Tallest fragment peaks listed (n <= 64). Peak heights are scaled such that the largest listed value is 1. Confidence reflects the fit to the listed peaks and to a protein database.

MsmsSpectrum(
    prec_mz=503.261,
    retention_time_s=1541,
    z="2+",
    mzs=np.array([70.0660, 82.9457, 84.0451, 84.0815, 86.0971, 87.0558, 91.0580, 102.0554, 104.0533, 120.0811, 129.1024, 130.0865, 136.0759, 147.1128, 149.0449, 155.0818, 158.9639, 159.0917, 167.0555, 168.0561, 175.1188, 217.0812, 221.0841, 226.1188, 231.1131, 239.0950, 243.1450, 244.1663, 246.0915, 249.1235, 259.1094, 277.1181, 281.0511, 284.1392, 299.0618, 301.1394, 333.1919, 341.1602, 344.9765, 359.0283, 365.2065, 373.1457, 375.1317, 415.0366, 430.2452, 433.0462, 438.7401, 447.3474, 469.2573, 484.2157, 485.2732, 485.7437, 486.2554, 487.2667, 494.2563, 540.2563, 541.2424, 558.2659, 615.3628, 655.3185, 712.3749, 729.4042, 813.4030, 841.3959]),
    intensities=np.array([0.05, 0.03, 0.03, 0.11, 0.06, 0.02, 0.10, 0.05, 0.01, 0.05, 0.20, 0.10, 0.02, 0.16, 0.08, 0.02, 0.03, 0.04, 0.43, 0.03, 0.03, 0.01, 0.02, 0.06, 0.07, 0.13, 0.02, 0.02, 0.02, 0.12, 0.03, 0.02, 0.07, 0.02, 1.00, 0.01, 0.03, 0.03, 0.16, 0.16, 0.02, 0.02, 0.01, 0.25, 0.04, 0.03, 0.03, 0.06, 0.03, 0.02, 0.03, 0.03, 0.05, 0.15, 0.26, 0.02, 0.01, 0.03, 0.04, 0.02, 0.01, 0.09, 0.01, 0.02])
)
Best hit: EFNKGPWK (confidence 99%)
Elemental formula: C48H68N12O12 | Theoretical neutral mass: 1004.5080 Da | Share of listed intensity explained: 36% | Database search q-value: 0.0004 | Order taken from the database: none
Ion assignments: [(147.1128, "y1 +K"), (333.1919, "y2 +W"), (430.2452, "y3 +P"), (487.2667, "y4 +G"), (615.3628, "y5 +K"), (729.4042, "y6 +N"), (365.2065, "y6²⁺"), (438.7401, "y7²⁺ +F"), (277.1181, "b2 +EF"), (129.1024, "y1-H2O"), (130.0865, "y1-NH3"), (469.2573, "y4-H2O"), (712.3749, "y6-NH3"), (259.1094, "b2-H2O"), (558.2659, "b5-H2O"), (655.3185, "b6-H2O"), (841.3959, "b7-H2O"), (102.0554, "a1"), (249.1235, "a2"), (494.2563, "precursor-H2O²⁺"), (341.1602, "internal GPW"), (70.0660, "imm. P"), (84.0451, "imm. E-H2O"), (84.0815, "imm. K-NH3"), (87.0558, "imm. N"), (120.0811, "imm. F"), (159.0917, "imm. W")]

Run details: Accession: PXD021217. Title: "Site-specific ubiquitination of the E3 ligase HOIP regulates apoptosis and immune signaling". The specimen is from Homo sapiens. Experimental condition: strain: HEK293T; material: cells; extract: GST-linear TUBE pulldown, in-gel tryptic digest. Cleaved with trypsin. The mass spectrometer used was Q Exactive, with HCD as the fragmentation method.